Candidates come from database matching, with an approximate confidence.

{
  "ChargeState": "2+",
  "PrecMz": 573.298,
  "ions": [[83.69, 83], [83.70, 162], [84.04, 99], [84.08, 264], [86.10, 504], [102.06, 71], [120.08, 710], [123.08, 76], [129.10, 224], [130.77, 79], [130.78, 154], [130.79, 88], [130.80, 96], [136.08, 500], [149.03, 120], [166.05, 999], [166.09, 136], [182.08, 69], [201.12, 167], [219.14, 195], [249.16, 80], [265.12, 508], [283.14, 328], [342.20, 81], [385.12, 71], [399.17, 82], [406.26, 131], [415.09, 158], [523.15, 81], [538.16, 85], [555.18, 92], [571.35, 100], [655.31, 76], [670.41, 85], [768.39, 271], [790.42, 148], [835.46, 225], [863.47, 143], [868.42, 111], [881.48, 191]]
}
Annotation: 84.08: imm(K-17), 86.10: imm(L/I), 102.06: y1-64, 120.08: imm(F), 136.08: imm(Y), 166.05: y1, 201.12: y2-64, 265.12: y2, 283.14: a2, 342.20: internal DLI, 655.31: b5, 670.41: y6-64, 768.39: b6, 835.46: y7, 863.47: b7-18, 881.48: b7
Proposed sequence: FYTKDLIVM(ox)
Match probability: 0.99
Not ruled out: none
Calculated monoisotopic mass: 1144.5838 Da | Intensity explained: 65% | Backbone bonds with an ion: 5 of 8 | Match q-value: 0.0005 | Species: Homo sapiens | Measured neutral mass: 1144.581 Da

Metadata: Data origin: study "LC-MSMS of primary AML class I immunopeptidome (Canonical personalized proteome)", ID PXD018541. The sample is from Homo sapiens. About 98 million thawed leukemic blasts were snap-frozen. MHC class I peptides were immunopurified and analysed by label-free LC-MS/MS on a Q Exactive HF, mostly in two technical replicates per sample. The sample: material: leukemic blasts; clinical group: acute myeloid leukemia; extract: MHC class I peptides. Protease treatment was omitted before the peptides were measured. MS instrument: Q Exactive HF.